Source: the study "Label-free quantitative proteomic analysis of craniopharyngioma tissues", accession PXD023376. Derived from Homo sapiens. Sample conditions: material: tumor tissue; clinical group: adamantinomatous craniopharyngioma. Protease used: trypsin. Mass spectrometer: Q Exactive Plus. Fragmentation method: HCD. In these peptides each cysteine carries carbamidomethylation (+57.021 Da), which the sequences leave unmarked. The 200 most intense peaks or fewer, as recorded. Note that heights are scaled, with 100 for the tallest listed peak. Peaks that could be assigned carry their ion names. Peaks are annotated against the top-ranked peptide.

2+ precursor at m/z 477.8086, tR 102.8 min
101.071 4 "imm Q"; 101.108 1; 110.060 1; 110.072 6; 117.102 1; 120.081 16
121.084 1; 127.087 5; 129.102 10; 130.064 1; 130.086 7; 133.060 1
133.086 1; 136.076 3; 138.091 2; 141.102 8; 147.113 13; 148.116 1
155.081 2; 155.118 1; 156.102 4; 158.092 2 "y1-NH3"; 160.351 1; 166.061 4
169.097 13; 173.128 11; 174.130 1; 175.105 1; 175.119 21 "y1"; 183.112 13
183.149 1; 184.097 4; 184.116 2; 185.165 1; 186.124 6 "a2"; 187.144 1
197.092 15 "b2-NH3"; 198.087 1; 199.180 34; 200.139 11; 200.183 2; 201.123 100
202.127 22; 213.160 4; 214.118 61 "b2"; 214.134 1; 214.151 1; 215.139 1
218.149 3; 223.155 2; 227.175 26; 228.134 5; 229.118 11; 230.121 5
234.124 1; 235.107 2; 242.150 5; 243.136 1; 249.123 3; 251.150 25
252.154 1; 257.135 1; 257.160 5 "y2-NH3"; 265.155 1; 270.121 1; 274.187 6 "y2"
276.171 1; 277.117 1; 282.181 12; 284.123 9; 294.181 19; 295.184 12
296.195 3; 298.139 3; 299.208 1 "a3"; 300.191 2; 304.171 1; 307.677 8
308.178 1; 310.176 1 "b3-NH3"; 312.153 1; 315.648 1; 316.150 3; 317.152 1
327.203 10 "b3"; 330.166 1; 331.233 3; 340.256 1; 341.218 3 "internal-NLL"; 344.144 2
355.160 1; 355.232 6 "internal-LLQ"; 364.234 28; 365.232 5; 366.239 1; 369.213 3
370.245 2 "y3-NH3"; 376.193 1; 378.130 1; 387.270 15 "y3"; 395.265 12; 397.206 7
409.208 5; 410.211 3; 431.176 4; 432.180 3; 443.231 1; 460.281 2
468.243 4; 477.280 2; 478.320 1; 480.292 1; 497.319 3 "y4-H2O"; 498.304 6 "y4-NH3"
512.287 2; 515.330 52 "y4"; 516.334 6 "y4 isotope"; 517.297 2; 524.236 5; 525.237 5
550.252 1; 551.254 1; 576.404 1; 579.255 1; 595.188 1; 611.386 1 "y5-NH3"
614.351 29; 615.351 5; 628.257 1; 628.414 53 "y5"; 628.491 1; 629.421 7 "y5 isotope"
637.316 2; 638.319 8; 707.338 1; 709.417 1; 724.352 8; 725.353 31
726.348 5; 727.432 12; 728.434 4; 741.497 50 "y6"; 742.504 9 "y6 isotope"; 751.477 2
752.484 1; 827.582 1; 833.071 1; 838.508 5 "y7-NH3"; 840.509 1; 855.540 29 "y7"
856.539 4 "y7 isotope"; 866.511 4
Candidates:
#1 VNLLQIVR, 0.99
Elemental formula: C43H79N13O11
Calculated monoisotopic mass: 953.6022 Da
Mass error: +0.5 ppm
Bonds covered: 7 of 7
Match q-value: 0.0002
Taxon: Homo sapiens
Observed mass: 953.603 Da
Probably co-isolated: DLSLDDFK, 2+, precursor 476.74. Ions: y1 147.113, b2 229.118, y2 294.181, b3 316.150, y3 409.208, y4 524.236, y5 637.316, y6 724.352